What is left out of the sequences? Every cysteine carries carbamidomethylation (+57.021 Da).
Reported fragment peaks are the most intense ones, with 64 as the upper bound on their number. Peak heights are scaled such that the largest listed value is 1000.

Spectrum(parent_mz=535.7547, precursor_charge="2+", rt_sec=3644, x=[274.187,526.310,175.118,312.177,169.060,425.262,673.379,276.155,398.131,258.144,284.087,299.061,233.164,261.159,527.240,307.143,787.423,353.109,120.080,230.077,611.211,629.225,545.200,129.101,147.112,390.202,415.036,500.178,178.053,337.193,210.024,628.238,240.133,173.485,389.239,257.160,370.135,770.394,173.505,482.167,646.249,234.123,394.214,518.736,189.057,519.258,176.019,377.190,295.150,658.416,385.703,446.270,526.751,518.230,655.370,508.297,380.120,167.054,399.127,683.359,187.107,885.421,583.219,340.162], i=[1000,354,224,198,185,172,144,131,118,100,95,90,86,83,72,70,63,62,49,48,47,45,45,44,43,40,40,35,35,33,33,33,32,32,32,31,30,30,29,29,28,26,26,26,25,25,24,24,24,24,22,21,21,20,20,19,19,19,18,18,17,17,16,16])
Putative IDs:
1. AN(-nh3)DNFTIHR | 0.75
2. other | 0.25
Precursor neutral mass: 1069.495 Da
Marked peaks:
120.080 imm F
169.060 b2
175.118 y1
230.077 int(DN)
284.087 b3
295.150 y2-NH3
312.177 y2
337.193 y5 2+
370.135 a4
380.120 b4-H2O
385.703 y6-NH3 2+
394.214 y6 2+
398.131 b4
425.262 y3
508.297 y4-H2O
526.310 y4
526.751 parent-H2O 2+
527.240 parent-NH3 2+
545.200 b5
628.238 b6-H2O
629.225 b6-NH3
646.249 b6
655.370 y5-H2O
673.379 y5
770.394 y6-NH3
787.423 y6
885.421 y7-NH3

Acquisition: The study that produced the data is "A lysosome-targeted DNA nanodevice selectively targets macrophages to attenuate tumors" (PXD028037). The biological material was derived from Mus musculus. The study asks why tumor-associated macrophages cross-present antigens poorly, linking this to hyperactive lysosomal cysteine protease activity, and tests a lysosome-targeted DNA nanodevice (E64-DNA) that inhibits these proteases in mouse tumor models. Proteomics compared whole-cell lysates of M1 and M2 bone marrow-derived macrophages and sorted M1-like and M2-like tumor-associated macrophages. Digest: trypsin. Spectra were recorded on Orbitrap Fusion Lumos using HCD fragmentation.